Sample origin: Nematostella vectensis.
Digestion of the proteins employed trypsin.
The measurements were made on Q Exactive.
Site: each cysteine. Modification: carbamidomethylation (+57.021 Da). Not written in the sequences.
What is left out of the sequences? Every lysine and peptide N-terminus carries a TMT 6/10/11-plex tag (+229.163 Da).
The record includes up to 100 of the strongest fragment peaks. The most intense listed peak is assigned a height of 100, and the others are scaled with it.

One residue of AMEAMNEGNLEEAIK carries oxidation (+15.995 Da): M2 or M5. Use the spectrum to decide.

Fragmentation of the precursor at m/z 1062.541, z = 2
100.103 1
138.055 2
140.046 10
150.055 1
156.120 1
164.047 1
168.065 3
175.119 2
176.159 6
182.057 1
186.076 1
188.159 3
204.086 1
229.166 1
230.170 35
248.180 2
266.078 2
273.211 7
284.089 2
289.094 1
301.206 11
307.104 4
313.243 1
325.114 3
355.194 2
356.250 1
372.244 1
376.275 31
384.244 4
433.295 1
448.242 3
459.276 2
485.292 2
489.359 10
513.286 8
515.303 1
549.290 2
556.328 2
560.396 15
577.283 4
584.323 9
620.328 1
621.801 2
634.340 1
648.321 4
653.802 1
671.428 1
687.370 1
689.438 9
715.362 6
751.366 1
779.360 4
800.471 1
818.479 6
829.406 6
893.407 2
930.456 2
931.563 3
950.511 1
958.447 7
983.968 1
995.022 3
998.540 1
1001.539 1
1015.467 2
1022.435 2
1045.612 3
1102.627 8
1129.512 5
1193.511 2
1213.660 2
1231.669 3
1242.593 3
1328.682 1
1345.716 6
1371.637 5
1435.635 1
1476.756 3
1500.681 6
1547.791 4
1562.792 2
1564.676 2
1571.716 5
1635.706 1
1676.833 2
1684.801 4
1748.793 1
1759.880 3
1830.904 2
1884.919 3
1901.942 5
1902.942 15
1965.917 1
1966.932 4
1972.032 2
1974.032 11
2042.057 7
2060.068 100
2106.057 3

Agreement with b3 at 577.283, b4 at 648.321 and y12 at 1547.791 is found for M2 but not for M5. Modified at M2: AM[+15.9949]EAMNEGNLEEAIK.

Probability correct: 99%
Annotation:
tag ion 230.170
a1 273.211
b1 301.206
y1 376.275
b2-CH4SO 384.244
b2 448.242
y2 489.359
b3-CH4SO 513.286
a3 549.290
y3 560.396
b3 577.283
b4-CH4SO 584.323
a4 620.328
b4 648.321
y4-H2O 671.428
y4 689.438
b5-CH4SO 715.362
a5 751.366
b5 779.360
y5-H2O 800.471
y5 818.479
b6-CH4SO 829.406
b6 893.407
y6 931.563
b7-CH4SO 958.447
b8-CH4SO 1015.467
y7 1045.612
y8 1102.627
b9-CH4SO 1129.512
b9 1193.511
y9-H2O 1213.660
y9 1231.669
b10-CH4SO 1242.593
y10-NH3 1328.682
y10 1345.716
b11-CH4SO 1371.637
b11 1435.635
y11 1476.756
b12-CH4SO 1500.681
y12 1547.791
b12 1564.676
b13-CH4SO 1571.716
b13 1635.706
y13 1676.833
b14-CH4SO 1684.801
b14 1748.793
y14-CH4SO 1759.880